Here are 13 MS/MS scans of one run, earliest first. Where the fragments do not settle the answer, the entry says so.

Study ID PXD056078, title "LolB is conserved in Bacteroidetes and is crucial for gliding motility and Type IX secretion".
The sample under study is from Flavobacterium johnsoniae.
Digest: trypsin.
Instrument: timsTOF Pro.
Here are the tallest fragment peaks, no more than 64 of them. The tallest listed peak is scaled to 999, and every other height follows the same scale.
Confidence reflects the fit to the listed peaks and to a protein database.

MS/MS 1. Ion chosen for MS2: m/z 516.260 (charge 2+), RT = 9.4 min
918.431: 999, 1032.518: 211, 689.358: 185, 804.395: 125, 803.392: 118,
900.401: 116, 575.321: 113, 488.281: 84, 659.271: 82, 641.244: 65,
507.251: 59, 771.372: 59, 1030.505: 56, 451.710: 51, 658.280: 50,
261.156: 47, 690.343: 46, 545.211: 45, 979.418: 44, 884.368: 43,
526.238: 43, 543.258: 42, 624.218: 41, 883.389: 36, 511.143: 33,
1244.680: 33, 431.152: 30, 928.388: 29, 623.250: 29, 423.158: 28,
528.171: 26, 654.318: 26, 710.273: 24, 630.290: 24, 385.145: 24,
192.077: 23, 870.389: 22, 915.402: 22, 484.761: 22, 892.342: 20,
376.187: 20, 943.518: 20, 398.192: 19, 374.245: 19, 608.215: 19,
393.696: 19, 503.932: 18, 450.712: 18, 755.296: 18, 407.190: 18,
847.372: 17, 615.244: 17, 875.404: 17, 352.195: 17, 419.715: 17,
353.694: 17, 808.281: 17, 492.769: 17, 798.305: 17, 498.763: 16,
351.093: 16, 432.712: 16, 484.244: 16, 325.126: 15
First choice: INN(deam)NSNINK
Certainty: fair, 70%
Other possibilities: INNN(deam)SNINK (speculative, 15%); IN(deam)NNSNINK (speculative, 10%)
These differ only in where the modification sits.
Taxon: Flavobacterium johnsoniae
Marked peaks (first sequence): 261.16 (y2), 374.25 (y3), 393.70 (y7-H2O^2), 431.15 (internal NN(deam)NS), 450.71 (y8-H2O^2), 488.28 (y4), 507.25 (p-H2O^2), 575.32 (y5), 630.29 (a6), 641.24 (b6-NH3), 658.28 (b6), 689.36 (y6), 771.37 (b7), 804.40 (y7), 900.40 (y8-H2O), 918.43 (y8)

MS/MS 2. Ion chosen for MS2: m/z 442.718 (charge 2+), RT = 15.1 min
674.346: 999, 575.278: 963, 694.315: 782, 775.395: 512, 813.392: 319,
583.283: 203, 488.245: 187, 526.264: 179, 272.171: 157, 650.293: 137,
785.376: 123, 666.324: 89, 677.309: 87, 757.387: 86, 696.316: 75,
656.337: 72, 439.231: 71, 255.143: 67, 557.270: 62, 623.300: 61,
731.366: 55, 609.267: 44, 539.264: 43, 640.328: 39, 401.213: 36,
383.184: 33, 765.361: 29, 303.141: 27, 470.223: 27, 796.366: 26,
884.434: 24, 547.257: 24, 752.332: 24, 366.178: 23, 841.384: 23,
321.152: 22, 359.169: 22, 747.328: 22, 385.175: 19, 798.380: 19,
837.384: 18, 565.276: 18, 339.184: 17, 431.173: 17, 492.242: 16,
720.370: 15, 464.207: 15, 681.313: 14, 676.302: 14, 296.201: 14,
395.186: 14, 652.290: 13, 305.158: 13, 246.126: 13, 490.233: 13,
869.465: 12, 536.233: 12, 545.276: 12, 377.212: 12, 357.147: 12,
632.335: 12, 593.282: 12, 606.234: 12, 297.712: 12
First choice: AFT(-h2o)GSTYR
Certainty: good, 85%
Matched intensity: 16%
Cleavages seen: 6 of 7
Taxon: Flavobacterium johnsoniae
Residues the ladder does not order: Y7-R8
Marked peaks: 359.17 (b4), 439.23 (y3), 526.26 (y4), 547.26 (b6), 565.28 (y5-H2O), 583.28 (y5), 666.32 (y6), 796.37 (y7-NH3), 813.39 (y7), 884.43 (p)

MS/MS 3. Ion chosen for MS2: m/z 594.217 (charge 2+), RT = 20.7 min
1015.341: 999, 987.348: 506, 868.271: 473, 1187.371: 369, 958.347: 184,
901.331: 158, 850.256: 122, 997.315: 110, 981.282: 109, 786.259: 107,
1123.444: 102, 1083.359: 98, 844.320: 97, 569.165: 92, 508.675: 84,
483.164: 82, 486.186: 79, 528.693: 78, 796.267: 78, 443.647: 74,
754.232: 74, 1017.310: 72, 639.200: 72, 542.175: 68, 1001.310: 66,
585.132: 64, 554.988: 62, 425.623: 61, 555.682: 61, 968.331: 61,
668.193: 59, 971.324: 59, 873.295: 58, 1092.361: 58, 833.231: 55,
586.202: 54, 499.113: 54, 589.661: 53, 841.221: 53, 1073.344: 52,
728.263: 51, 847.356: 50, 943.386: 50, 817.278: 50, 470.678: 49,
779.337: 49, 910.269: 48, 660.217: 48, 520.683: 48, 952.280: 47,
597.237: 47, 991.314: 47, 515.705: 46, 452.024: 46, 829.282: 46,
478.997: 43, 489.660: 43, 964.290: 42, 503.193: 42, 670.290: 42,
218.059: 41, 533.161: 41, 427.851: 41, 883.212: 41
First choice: NDGGGEGSGDFPG with a sodium ion in place of a proton (+21.982 Da); the site is not settled
Certainty: tentative, 40%
Marked peaks: 844.32 (y9), 850.26 (b10-H2O), 868.27 (b10), 901.33 (y10), 958.35 (y11), 987.35 (a11), 997.32 (b11-H2O), 1015.34 (b11)

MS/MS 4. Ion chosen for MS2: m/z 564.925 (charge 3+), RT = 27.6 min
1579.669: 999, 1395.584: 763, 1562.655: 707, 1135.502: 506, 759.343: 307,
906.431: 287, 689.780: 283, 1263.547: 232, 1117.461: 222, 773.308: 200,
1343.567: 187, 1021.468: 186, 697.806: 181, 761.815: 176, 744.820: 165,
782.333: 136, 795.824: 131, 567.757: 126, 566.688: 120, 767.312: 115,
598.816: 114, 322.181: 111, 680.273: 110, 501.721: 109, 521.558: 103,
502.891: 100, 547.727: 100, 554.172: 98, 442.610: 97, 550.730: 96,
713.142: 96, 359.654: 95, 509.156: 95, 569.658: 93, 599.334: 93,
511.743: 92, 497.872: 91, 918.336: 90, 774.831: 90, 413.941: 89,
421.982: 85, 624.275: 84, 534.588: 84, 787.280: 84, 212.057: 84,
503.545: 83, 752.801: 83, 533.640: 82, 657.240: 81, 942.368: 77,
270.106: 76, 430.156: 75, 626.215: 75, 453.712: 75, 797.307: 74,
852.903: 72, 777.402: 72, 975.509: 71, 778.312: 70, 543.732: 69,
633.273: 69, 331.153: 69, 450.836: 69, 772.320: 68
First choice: IGQMENNFGDAH(cam)FR
Certainty: fair, 65%
Marked peaks: 322.18 (y2), 453.71 (y7^2), 501.72 (y8-H2O^2), 567.76 (y9^2), 697.81 (y11^2), 759.34 (y6), 761.82 (y12^2), 906.43 (y7), 1117.46 (y9-NH3), 1263.55 (y10), 1562.66 (y13-NH3), 1579.67 (y13)

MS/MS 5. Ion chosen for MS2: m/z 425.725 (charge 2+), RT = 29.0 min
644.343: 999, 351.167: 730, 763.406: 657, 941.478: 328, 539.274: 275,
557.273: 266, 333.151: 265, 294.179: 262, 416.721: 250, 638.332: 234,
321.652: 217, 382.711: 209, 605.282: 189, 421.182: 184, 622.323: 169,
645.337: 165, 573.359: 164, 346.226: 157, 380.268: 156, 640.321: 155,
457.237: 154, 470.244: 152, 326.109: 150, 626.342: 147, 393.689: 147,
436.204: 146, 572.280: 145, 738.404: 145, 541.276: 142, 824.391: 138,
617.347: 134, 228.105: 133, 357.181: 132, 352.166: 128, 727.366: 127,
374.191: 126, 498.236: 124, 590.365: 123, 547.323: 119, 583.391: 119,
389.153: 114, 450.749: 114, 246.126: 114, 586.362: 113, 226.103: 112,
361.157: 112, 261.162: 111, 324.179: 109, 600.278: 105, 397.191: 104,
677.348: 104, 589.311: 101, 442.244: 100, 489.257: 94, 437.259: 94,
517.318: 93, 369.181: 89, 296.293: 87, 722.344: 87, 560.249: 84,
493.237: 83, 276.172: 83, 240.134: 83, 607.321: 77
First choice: no confident match

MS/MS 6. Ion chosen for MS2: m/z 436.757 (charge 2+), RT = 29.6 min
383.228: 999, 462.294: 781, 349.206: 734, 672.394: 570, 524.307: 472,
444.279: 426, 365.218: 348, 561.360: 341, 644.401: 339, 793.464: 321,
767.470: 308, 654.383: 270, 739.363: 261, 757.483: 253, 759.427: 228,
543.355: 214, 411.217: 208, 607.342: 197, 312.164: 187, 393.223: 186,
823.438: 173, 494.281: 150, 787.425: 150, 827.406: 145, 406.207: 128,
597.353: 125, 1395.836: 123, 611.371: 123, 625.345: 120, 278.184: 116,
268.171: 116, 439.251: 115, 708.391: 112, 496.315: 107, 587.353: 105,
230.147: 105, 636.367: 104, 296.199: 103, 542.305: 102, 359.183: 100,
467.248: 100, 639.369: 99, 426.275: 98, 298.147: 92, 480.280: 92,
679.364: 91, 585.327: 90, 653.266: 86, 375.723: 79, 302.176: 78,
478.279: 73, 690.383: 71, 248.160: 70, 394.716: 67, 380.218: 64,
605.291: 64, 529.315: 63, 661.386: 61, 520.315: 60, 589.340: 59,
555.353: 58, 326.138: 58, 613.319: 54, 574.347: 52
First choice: DLT(-h2o)VLTTK
Certainty: good, 85%
Matched intensity: 48%
Cleavages seen: 6 of 7
Residues the ladder does not order: T7-K8
Marked peaks: 230.15 (y2-H2O), 248.16 (y2), 278.18 (internal LT(-h2o)V-H2O), 296.20 (internal LT(-h2o)V), 349.21 (y3), 383.23 (a4), 411.22 (b4), 444.28 (y4-H2O), 462.29 (y4), 496.32 (a5), 524.31 (b5), 543.36 (y5-H2O), 561.36 (y5), 607.34 (b6-H2O), 625.35 (b6), 644.40 (y6), 708.39 (b7-H2O), 757.48 (y7)

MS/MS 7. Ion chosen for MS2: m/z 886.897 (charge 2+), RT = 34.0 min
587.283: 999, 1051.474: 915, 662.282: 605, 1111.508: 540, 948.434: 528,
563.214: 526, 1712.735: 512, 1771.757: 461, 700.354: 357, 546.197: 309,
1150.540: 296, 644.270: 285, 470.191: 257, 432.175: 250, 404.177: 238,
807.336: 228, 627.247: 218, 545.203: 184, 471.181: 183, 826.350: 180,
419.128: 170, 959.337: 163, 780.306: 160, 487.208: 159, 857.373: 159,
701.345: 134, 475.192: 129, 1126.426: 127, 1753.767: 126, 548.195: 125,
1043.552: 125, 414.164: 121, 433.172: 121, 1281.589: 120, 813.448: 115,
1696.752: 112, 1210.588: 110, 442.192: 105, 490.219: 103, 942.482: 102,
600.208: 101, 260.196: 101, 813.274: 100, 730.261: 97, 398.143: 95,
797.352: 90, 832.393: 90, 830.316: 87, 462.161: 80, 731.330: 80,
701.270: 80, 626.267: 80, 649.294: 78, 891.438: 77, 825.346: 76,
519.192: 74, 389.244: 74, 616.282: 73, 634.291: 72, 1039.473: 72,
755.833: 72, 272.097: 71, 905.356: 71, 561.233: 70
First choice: YFC(cam)EETEILPNGDGK at M+1
Certainty: firm, 99%
Matched intensity: 18%
Cleavages seen: 8 of 14
Taxon: Flavobacterium johnsoniae
Residues the ladder does not order: Y1-F2, C3-E4, N11-K15
Marked peaks: 490.22 (y5), 587.28 (y6), 600.21 (b4), 700.35 (y7), 731.33 (y13^2), 813.45 (y8), 830.32 (b6), 942.48 (y9), 959.34 (b7), 1043.55 (y10)

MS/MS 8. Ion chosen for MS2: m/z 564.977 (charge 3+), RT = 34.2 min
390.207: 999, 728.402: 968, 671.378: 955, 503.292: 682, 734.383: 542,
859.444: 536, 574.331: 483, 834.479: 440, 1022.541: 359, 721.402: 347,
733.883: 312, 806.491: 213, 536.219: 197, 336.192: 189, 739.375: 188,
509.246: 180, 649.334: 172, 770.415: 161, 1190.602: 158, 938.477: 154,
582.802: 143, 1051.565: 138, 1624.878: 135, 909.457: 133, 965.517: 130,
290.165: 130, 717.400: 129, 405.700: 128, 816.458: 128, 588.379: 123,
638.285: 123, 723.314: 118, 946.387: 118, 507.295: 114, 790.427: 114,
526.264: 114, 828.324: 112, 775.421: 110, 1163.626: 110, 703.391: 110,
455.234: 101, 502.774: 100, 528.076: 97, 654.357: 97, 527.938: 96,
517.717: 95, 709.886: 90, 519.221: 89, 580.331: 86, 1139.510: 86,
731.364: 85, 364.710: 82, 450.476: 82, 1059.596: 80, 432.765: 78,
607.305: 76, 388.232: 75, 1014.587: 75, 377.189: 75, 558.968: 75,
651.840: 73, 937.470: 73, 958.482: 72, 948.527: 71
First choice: IIGIHNSVMGPALGGTR
Certainty: firm, 99%
Matched intensity: 58%
Cleavages seen: 8 of 16
Residues the ladder does not order: G3-V8, G14-R17
Marked peaks: 336.19 (y7^2), 364.71 (y8^2), 390.21 (y4), 502.77 (b10-H2O^2), 503.29 (y5), 558.97 (p-H2O^3), 574.33 (y6), 654.36 (y7-NH3), 671.38 (y7), 717.40 (b7-H2O), 728.40 (y8), 733.88 (y15^2), 734.38 (y15^2+i), 790.43 (y16^2), 816.46 (b8-H2O), 834.48 (b8), 859.44 (y9), 965.52 (b9), 1022.54 (b10)

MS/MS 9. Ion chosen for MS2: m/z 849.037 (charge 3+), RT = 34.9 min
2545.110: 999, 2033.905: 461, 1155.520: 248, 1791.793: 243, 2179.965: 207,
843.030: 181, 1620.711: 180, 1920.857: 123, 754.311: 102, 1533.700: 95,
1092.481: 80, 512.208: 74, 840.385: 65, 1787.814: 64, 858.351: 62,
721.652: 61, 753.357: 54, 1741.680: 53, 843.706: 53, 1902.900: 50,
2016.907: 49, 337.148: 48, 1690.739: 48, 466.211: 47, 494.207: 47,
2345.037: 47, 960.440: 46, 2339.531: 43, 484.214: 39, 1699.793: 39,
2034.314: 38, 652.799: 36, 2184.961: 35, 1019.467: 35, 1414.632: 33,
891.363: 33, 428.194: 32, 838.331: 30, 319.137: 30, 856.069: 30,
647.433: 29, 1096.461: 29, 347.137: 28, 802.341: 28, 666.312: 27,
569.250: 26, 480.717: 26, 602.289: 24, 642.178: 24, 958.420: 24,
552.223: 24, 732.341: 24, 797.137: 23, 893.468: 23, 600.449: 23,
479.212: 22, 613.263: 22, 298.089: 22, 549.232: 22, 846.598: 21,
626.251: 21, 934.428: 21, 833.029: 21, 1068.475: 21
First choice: GGSYFNQTASTEFPTVGGHDAMDR
Certainty: good, 90%
Matched intensity: 59%
Cleavages seen: 7 of 23
Taxon: Flavobacterium johnsoniae
Residues the ladder does not order: G1-F5, A9-F13, P14-T15, G17-R24
Marked peaks: 347.14 (b4-H2O), 479.21 (y9^2), 484.21 (a5), 494.21 (b5-H2O), 512.21 (b5), 569.25 (y11-H2O^2), 626.25 (b6), 754.31 (b7), 838.33 (b8-NH3), 843.03 (p-H2O^3), 858.35 (y8), 960.44 (y18^2), 1096.46 (b11-H2O), 1155.52 (y11), 1690.74 (y16), 1791.79 (y17), 1920.86 (b19-H2O), 2033.91 (y19), 2545.11 (p)

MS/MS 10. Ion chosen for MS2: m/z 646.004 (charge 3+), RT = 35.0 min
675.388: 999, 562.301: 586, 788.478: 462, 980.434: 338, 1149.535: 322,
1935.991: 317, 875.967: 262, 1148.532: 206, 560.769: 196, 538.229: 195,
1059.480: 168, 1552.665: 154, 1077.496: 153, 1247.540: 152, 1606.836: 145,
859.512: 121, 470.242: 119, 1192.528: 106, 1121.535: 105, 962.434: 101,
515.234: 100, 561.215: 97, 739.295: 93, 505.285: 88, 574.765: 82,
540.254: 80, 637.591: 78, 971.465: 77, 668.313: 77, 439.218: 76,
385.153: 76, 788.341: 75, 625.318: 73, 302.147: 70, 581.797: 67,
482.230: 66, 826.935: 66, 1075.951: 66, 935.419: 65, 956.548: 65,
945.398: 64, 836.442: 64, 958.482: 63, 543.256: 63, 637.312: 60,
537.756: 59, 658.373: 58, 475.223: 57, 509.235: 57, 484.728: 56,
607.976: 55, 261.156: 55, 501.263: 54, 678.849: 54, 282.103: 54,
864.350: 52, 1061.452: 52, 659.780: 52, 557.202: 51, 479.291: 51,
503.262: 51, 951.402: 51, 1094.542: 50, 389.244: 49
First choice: GQVVEHESNPAILGMINK
Certainty: good, 90%
Matched intensity: 50%
Cleavages seen: 8 of 17
Taxon: Flavobacterium johnsoniae
Residues the ladder does not order: G1-Q2, V3-N9, M15-I16, N17-K18
Marked peaks: 261.16 (y2), 505.29 (y4), 562.30 (y5), 574.77 (b11^2), 675.39 (y6), 678.85 (b13-H2O^2), 788.48 (y7), 859.51 (y8), 875.97 (y16^2), 956.55 (y9), 962.43 (b9-H2O), 980.43 (b9), 1059.48 (b10-H2O), 1077.50 (b10), 1148.53 (b11), 1935.99 (p)

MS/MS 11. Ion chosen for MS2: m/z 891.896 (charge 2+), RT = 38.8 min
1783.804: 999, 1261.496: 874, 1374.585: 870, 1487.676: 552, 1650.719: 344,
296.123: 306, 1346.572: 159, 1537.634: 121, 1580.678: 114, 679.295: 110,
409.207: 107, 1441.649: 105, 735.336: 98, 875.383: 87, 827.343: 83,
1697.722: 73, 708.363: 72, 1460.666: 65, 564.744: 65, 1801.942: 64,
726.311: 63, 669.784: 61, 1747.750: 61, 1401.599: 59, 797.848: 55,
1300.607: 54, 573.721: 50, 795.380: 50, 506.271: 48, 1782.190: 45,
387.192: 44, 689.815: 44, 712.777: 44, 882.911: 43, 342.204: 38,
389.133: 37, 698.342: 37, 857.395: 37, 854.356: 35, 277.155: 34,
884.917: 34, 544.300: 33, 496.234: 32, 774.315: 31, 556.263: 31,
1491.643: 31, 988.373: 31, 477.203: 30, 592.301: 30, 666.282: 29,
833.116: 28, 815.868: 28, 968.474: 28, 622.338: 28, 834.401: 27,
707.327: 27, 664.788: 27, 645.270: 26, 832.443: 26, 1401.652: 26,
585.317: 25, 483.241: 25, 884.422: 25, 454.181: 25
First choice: LDHSEGSFDSADLIYGG
Certainty: good, 90%
Matched intensity: 51%
Cleavages seen: 7 of 16
Taxon: Flavobacterium johnsoniae
Residues the ladder does not order: L1-S7, F8-D9, A11-D12
Marked peaks: 277.16 (internal IY), 296.12 (y3), 342.20 (internal DLI), 389.13 (internal DSAD), 409.21 (y4), 564.74 (b11-H2O^2), 708.36 (y7), 726.31 (b7), 735.34 (b14-H2O^2), 795.38 (y8), 1261.50 (b12), 1374.59 (b13), 1487.68 (b14), 1650.72 (b15)

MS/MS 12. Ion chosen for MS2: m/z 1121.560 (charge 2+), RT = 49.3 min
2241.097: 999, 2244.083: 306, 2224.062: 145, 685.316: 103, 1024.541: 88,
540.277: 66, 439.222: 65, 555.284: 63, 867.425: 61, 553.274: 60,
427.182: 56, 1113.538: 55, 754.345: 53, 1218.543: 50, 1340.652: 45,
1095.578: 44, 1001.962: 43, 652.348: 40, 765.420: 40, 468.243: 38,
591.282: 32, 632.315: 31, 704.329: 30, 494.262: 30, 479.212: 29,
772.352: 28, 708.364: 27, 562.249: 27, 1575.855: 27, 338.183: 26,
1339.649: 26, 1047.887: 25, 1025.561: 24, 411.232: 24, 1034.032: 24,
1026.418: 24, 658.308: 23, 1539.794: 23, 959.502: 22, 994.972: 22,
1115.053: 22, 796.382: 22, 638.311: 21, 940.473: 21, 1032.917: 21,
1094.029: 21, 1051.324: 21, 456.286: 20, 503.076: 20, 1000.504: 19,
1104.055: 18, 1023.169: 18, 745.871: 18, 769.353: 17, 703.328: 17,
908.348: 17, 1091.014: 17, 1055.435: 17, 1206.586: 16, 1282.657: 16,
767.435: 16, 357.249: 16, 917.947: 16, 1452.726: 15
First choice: IDDLT(-h2o)YSIDEAGTTIVNTYR
Certainty: speculative, 35%
Other possibilities: ID(-h2o)DLTYSIDEAGTTIVNTYR (speculative, 25%); IDD(-h2o)LTYSIDEAGTTIVNTYR (speculative, 25%)
These differ only in where the modification sits.
Marked peaks (first sequence): 338.18 (y2), 427.18 (internal DDLT(-h2o)), 439.22 (y3), 479.21 (internal YSID), 540.28 (b5), 553.27 (y4), 652.35 (y5), 685.32 (b6-H2O), 703.33 (b6), 765.42 (y6), 772.35 (b7-H2O), 1024.54 (y9), 1095.58 (y10), 1218.54 (b11), 1339.65 (y12), 1452.73 (y13), 1539.79 (y14)

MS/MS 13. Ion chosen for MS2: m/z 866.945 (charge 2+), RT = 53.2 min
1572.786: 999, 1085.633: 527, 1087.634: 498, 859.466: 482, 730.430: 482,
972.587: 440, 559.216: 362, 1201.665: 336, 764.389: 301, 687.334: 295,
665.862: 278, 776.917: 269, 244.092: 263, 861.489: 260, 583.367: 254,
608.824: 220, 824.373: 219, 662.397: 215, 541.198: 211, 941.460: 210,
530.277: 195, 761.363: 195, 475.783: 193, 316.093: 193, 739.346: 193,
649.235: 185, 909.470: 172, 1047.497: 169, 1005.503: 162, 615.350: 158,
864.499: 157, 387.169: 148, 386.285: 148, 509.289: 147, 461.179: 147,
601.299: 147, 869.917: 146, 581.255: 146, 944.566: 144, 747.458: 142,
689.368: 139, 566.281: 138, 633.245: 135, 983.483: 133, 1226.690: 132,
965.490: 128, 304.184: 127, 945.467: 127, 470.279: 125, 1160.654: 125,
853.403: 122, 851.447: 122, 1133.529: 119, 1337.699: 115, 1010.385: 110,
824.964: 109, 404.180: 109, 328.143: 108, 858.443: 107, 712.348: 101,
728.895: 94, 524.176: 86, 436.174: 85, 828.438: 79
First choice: RALELFELIDENEAA
Certainty: firm, 99%
Matched intensity: 24%
Cleavages seen: 7 of 14
Taxon: Flavobacterium johnsoniae
Residues the ladder does not order: R1-E4, D10-E11, N12-E13
Marked peaks: 404.18 (y4), 470.28 (b4), 583.37 (b5), 730.43 (b6), 858.44 (p-NH3^2), 859.47 (b7), 1085.63 (b9), 1133.53 (y10-NH3), 1572.79 (b13)